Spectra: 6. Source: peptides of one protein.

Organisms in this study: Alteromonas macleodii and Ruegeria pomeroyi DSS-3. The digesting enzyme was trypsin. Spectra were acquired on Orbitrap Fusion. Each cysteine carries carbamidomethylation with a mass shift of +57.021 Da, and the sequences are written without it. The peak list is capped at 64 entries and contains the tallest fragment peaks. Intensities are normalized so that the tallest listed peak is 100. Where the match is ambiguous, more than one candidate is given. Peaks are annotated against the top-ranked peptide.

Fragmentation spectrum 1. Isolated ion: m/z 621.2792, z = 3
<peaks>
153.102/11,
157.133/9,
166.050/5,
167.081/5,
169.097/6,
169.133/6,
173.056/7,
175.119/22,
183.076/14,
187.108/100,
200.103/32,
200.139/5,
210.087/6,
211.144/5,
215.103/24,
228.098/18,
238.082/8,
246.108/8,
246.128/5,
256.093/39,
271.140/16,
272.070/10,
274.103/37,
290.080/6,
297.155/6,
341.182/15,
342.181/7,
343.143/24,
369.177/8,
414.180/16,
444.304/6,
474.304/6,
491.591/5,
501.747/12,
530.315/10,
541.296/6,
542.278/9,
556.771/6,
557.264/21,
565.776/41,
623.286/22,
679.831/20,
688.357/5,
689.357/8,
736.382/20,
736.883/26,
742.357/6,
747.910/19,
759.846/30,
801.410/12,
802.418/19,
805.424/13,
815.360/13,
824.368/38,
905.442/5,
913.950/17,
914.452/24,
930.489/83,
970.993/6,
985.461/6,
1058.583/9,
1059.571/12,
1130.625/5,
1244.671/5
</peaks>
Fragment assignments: 175.12 y1+; 187.11 a2+; 215.10 b2+; 501.75 y8++; 530.32 y4+; 556.77 y9-H2O++; 557.26 y9-NH3++; 565.78 y9++; 623.29 y10++; 679.83 y11++; 742.36 y6-NH3+; 759.85 y12++; 815.36 y13-H2O++; 824.37 y13++; 985.46 y8-NH3+
Suggested sequence: DVECLDQGWNDAQRR [99%]

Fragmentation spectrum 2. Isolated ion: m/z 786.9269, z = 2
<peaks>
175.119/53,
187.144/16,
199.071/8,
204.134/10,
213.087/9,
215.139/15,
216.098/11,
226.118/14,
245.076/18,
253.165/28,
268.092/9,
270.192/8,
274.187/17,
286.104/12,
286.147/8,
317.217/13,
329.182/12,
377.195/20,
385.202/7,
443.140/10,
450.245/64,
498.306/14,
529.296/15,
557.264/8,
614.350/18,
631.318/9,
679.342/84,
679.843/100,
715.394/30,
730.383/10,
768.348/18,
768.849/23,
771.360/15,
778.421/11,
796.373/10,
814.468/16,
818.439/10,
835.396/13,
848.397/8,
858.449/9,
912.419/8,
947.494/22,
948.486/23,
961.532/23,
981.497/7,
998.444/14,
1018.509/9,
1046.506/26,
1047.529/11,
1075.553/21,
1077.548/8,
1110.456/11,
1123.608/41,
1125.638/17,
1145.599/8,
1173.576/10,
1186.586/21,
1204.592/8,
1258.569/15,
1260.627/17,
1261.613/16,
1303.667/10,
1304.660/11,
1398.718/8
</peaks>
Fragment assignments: 175.12 y1+; 226.12 internal-GAP; 253.17 b2-NH3+; 270.19 b2+; 286.15 y2-NH3+; 450.25 y3+; 498.31 b4+; 730.38 y13++; 778.42 precursor-NH3++; 947.49 y8+; 1075.55 y10+; 1123.61 b11+; 1186.59 y11-H2O+; 1204.59 y11+; 1303.67 y12+; 1304.66 y12+ M+1; 1398.72 b13+
Suggested sequence: LRVEGAPTLADFQR [99%]

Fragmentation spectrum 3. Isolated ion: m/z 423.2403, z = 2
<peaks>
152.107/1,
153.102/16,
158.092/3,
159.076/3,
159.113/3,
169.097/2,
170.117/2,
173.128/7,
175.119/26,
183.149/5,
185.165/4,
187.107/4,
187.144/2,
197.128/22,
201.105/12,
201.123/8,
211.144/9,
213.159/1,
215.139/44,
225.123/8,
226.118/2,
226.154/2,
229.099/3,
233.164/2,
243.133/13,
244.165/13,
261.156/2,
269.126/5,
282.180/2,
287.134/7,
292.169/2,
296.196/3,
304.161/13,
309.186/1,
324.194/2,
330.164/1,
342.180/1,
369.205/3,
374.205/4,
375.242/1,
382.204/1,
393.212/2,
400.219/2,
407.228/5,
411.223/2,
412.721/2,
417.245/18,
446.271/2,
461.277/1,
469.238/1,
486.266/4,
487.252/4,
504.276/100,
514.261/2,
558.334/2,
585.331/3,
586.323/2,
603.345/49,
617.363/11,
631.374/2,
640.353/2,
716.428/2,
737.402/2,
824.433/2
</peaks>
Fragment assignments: 158.09 y1-NH3+; 159.11 internal-VS-CO; 169.10 internal-VS-H2O; 173.13 internal-SL-CO; 175.12 y1+; 185.17 internal-LV-CO; 187.11 internal-VS; 201.12 internal-SL; 213.16 internal-LV; 215.14 a2+; 225.12 b2-H2O+; 243.13 b2+; 287.13 y2-NH3+; 304.16 y2+; 324.19 b3-H2O+; 330.16 internal-SLE; 400.22 y3-NH3+; 411.22 b4-H2O+; 417.25 y3+; 486.27 y4-H2O+; 487.25 y4-NH3+; 504.28 y4+; 585.33 y5-H2O+; 586.32 y5-NH3+; 603.35 y5+; 716.43 y6+
Suggested sequence: ELVSLER [99%]

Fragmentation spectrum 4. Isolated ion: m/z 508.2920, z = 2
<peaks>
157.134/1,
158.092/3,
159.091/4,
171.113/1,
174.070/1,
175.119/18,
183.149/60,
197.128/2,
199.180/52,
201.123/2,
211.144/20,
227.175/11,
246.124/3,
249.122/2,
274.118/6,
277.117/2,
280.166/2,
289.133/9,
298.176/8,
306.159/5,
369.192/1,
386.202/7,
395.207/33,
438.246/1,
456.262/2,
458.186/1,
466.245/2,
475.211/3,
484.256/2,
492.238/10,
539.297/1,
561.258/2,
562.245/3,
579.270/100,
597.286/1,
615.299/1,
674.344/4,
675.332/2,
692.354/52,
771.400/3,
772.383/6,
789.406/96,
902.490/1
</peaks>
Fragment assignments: 158.09 y1-NH3+; 159.09 immonium W; 175.12 y1+; 183.15 internal-LP-CO; 199.18 a2+; 201.12 internal-LS; 211.14 internal-LP; 227.18 b2+; 246.12 internal-SW-CO; 274.12 internal-SW; 280.17 internal-PLS-H2O; 289.13 y2-NH3+; 298.18 internal-PLS; 306.16 y2+; 386.20 y6-H2O++; 395.21 y6++; 475.21 y3-NH3+; 484.26 internal-PLSW; 492.24 y3+; 561.26 y4-H2O+; 562.25 y4-NH3+; 579.27 y4+; 615.30 internal-PLSWM; 674.34 y5-H2O+; 675.33 y5-NH3+; 692.35 y5+; 771.40 y6-H2O+; 772.38 y6-NH3+; 789.41 y6+; 902.49 y7+
Suggested sequence: LLPLSWMR [99%]

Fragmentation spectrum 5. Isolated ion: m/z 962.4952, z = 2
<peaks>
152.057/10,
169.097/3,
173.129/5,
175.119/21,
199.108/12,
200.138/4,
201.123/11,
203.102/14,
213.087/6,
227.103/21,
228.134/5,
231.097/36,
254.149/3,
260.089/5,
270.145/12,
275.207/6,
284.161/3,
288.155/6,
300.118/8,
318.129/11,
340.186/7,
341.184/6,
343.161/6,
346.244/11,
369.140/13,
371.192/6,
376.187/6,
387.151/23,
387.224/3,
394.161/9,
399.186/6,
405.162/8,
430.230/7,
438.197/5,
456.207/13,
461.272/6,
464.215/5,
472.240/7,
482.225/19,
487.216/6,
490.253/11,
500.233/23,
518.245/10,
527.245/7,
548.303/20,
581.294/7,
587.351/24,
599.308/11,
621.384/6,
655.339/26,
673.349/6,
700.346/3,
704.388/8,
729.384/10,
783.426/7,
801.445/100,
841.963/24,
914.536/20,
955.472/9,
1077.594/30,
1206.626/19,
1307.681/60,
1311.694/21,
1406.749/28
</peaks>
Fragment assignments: 173.13 internal-SL-CO; 200.14 internal-AK; 201.12 internal-SL; 203.10 a2+; 213.09 b2-H2O+; 231.10 b2+; 254.15 internal-PGV; 270.15 internal-SSL-H2O; 275.21 y2+; 288.16 internal-SSL; 300.12 b3-H2O+; 318.13 b3+; 341.18 internal-PGVS; 346.24 y3+; 387.15 b4-H2O+; 387.22 internal-SSLV; 394.16 internal-TEY; 405.16 b4+; 456.21 internal-PGVSD; 461.27 y4+; 490.25 a5+; 500.23 b5-H2O+; 518.25 b5+; 527.25 internal-PGVSDA; 548.30 y5+; 599.31 b6-H2O+; 700.35 b7-H2O+; 704.39 y7+; 801.45 y8+; 914.54 y9+; 1077.59 y10+; 1206.63 y11+; 1307.68 y12+; 1406.75 y13+
Suggested sequence: TESSLVTEYLPGVSDAKK [99%]

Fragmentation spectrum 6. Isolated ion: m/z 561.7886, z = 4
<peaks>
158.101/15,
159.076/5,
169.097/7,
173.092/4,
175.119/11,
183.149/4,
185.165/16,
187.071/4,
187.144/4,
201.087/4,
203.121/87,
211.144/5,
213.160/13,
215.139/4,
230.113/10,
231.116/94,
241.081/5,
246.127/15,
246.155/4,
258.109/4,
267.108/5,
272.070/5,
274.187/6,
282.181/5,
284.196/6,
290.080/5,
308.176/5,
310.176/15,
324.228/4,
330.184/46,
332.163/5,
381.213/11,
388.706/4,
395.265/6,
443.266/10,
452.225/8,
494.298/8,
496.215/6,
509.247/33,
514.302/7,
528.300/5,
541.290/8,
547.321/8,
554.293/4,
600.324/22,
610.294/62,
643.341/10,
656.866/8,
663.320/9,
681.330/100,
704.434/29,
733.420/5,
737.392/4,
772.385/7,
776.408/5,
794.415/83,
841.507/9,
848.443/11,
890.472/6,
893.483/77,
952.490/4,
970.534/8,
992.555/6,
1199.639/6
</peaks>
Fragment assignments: 310.18 y2+; 381.21 y3+; 443.27 b4+; 494.30 y4+; 514.30 b5+; 541.29 y9-NH3++; 600.32 y10++; 643.34 b6+; 656.87 y11++; 663.32 y17+++; 704.43 y6+; 772.39 b7+; 970.53 y8+; 1199.64 y10+
Suggested sequence: KKADAEECLTQEHPLLAYK [99%]

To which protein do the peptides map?
Cytochrome c domain-containing protein (SPOA0039, Q5LLJ8, Ruegeria pomeroyi).

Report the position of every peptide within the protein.
DVECLDQGWNDAQRR (34-48), LLPLSWMR (59-66), LRVEGAPTLADFQR (159-172), ELVSLER (341-347), TESSLVTEYLPGVSDAKK (486-503), KKADAEECLTQEHPLLAYK (503-521).

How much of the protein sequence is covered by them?
80 of 639 residues, which is 13%.